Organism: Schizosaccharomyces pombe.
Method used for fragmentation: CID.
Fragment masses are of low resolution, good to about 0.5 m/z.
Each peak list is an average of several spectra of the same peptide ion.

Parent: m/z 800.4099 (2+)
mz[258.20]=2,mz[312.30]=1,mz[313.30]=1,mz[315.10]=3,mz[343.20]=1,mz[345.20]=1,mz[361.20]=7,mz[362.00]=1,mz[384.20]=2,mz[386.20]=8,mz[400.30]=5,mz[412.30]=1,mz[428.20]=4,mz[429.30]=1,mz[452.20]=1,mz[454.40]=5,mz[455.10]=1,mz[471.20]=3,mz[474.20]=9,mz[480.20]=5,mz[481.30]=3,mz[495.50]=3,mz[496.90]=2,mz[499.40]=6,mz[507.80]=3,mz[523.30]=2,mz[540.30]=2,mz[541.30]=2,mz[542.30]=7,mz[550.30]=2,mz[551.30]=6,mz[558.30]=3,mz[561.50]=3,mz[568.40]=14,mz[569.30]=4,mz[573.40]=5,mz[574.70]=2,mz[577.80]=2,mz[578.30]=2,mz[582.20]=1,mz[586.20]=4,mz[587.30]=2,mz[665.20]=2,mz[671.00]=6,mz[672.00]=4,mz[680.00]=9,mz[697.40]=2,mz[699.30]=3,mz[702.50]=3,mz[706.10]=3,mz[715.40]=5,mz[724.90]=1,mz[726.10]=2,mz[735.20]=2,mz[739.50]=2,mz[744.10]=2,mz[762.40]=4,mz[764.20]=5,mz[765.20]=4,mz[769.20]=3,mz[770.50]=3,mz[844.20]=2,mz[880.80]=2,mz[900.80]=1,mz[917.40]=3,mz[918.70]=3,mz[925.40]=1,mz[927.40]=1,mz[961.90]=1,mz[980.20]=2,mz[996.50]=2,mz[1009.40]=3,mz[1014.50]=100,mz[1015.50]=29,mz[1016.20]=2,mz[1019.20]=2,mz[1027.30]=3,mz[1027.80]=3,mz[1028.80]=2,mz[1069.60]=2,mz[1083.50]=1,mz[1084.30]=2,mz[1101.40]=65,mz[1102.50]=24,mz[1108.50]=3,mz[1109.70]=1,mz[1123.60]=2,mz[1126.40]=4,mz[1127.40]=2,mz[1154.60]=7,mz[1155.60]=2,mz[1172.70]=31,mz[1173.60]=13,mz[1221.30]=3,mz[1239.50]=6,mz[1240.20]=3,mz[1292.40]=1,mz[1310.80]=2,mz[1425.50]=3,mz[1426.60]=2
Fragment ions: 361.20 is y3; 474.20 is y4; 573.40 is y5; 702.50 is y6; 917.40 is y8; 1014.50 is y9; 507.80 is y9(2+); 1101.40 is y10; 551.30 is y10(2+); 1172.70 is y11; 680.00 is y12(2+); 715.40 is y13(2+); 428.20 is b4; 586.20 is b6; 1126.40 is b11; 1239.50 is b12; 1310.80 is b13; 386.20 is y7-H2O(2+); 1154.60 is y11-H2O; 568.40 is b6-H2O; 665.20 is b7-H2O; 1009.40 is b10-H2O; 1108.50 is b11-H2O; 400.30 is a4; 471.20 is a5; 558.30 is a6; 429.30 is b4 isotope; 569.30 is b6-H2O isotope; 587.30 is b6 isotope; 1015.50 is y9 isotope; 1102.50 is y10 isotope; 1109.70 is b11-H2O isotope; 1127.40 is b11 isotope; 1173.60 is y11 isotope
Top candidate: IGAWASPQSEVIADR
Probability: 0.99
Elemental formula: C70H110N20O23
Explained intensity: 71%
Cleavages seen: 11 of 14
From protein: Probable pyridoxamine 5'-phosphate oxidase (SPAC1093.02, Q9UTQ1)
Taxon: Schizosaccharomyces pombe
Order not fixed by the main ion series: I1-G2, Q8-S9, D14-R15